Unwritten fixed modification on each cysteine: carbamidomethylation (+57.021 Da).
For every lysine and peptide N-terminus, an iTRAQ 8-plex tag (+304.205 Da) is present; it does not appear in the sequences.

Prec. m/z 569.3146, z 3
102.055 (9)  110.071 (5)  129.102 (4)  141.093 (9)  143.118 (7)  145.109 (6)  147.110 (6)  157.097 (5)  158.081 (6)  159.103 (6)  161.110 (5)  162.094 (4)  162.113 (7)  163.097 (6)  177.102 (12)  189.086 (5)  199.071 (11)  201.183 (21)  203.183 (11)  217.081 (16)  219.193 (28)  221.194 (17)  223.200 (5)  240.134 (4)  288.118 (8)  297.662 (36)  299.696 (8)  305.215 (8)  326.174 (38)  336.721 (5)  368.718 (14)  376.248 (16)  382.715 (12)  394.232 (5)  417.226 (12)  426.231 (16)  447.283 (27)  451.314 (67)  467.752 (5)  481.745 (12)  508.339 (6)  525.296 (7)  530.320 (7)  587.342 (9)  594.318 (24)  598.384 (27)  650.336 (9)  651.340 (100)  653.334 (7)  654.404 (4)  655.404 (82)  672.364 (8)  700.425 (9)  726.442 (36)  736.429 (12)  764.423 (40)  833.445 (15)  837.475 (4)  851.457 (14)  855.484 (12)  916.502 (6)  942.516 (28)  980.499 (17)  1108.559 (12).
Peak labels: [(451.31, "y1"), (598.38, "y2"), (299.70, "y2(2+)"), (655.40, "y3"), (726.44, "y4"), (855.48, "y5"), (942.52, "y6"), (376.25, "b1"), (447.28, "b2"), (594.32, "b3"), (651.34, "b4"), (764.42, "b5"), (851.46, "b6"), (980.50, "b7"), (1108.56, "b9"), (837.48, "y5-18"), (530.32, "b3-64"), (587.34, "b4-64"), (700.43, "b5-64"), (833.45, "b6-18"), (916.50, "b7-64"), (736.43, "a5"), (189.09, "int. SE-28"), (199.07, "int. SE-18"), (217.08, "int. SE"), (288.12, "int. SEA"), (102.06, "imm(E)"), (305.22, "whole tag")]
What it could be:
#1 AAM[Oxidation]GLSEAGFK: 99%
PTMs: oxidation on M3; Calculated monoisotopic mass: 1704.9330 Da; Mass error: -6.5 ppm; Matched intensity: 63%; Observed mass: 1704.922 Da

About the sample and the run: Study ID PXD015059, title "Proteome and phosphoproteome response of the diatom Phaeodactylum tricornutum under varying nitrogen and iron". The sample material stems from Phaeodactylum tricornutum. Recorded for this sample: material: cells; fraction: fraction 4. Instrument: LTQ Orbitrap Velos.